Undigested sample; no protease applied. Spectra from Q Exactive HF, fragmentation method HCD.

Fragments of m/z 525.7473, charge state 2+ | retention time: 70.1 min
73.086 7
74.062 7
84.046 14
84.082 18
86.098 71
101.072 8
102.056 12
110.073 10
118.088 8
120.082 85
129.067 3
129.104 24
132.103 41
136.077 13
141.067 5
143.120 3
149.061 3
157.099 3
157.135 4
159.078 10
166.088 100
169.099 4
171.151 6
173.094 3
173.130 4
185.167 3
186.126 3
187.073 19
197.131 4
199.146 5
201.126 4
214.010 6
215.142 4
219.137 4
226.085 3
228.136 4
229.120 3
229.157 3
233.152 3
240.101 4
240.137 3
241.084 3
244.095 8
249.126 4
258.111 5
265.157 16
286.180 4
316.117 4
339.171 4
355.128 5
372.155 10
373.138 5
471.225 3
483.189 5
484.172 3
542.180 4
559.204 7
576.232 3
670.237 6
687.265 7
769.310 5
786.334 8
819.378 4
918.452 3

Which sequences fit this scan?
GEENEQVVF
P(correct): 99%

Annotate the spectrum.
y1 (166.088), y2 (265.157), b2 (187.073), b3 (316.117), b5 (559.204), b6 (687.265), b7 (786.334), b5-NH3 (542.180), b6-NH3 (670.237), b7-NH3 (769.310), a2 (159.078), internal VV-CO (171.151), internal VV (199.146), internal EN-H2O (226.085), internal QV (228.136), internal EQ-H2O (240.101), internal EN (244.095), internal EQ (258.111), internal EEN-H2O (355.128), internal NEQ (372.155), internal EEN (373.138), internal NEQV (471.225), immonium E-H2O (84.046), immonium Q (101.072), immonium E (102.056), immonium F (120.082)

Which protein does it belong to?
RANBP2-like and GRIP domain-containing protein 1 (RGPD1, P0DJD0), residues 1334 to 1342 (other genes whose proteins hold it: 5).

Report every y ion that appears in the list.
y1 and y2.